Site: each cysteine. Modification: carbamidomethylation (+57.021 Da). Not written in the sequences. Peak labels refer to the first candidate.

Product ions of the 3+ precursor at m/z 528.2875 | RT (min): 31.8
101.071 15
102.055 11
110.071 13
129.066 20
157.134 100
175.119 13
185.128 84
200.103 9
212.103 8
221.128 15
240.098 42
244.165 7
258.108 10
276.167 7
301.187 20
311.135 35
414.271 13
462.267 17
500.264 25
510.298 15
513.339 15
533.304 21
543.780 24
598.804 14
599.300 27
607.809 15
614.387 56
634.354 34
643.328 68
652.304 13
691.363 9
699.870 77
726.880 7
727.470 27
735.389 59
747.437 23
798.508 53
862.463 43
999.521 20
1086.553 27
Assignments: 175.119: y1 | 276.167: y2 | 462.267: y4 | 533.304: y5 | 634.354: y6 | 747.437: y7 | 862.463: y8 | 999.521: y9 | 500.264: y9^2 | 1086.553: y10 | 543.780: y10^2 | 607.809: y11^2 | 643.328: y12^2 | 699.870: y13^2 | 735.389: y14^2 | 185.128: b2 | 598.804: y11-H2O^2 | 599.300: y11-NH3^2 | 691.363: y13-NH3^2 | 726.880: y14-NH3^2 | 157.134: a2 | 200.103: internal-AQ | 101.071: Imm-Q | 110.071: Imm-H
Suggested sequence: LALAQSHDITASVTR
Est. probability: 0.99
Not ruled out: none
Chemical formula: C67H115N21O23 | Calculated mass: 1581.8475 Da | Precursor error: -4.3 ppm | Measured neutral mass: 1581.841 Da
Likely co-fragmented peptide: EQALTVLGPK/2 at m/z 528.31, with 244.165: y2 | 258.108: b2 | 301.187: y3 | 414.271: y4 | 513.339: y5 | 614.387: y6 | 727.470: y7 | 798.508: y8

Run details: The proteins were cleaved with trypsin. Fragmentation by HCD; spectra measured on Orbitrap Exploris 480.